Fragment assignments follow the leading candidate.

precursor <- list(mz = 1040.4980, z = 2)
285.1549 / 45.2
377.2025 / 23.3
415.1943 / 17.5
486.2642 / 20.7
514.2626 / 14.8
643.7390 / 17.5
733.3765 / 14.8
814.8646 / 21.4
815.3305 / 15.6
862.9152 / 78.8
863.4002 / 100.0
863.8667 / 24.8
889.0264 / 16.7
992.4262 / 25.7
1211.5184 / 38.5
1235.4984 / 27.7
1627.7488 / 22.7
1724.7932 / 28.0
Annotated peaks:
377.2025 y3
733.3765 y7
1211.5184 y11
1627.7488 y15
1724.7932 y16
862.9152 y16 2+
285.1549 b3
415.1943 internal-PPGY
514.2626 internal-PPGYV
ID: LNGAPPGYVGYEEGGELTEK
Confidence in the match: probable
Molecular formula: C92H138N22O33 | Calculated mass: 2078.9797 Da | Precursor error: +0.9 ppm | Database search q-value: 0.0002 | Organism: Streptococcus pneumoniae | Measured neutral mass: 2078.981 Da | Residues whose order the peaks leave open: L1-G3, P6-V9, G10-E13, G14-L17, T18-K20

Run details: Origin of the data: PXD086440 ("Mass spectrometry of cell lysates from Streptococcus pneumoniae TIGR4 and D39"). The study covers Streptococcus pneumoniae TIGR4 and Streptococcus pneumoniae D39. Sample details: strain: TIGR4; genotype: wild type; material: cell lysate; extract: size-exclusion fractions 4-5, >10 kDa, SDS-PAGE band. The proteins were cleaved with trypsin. Spectra were acquired on Q Exactive HF.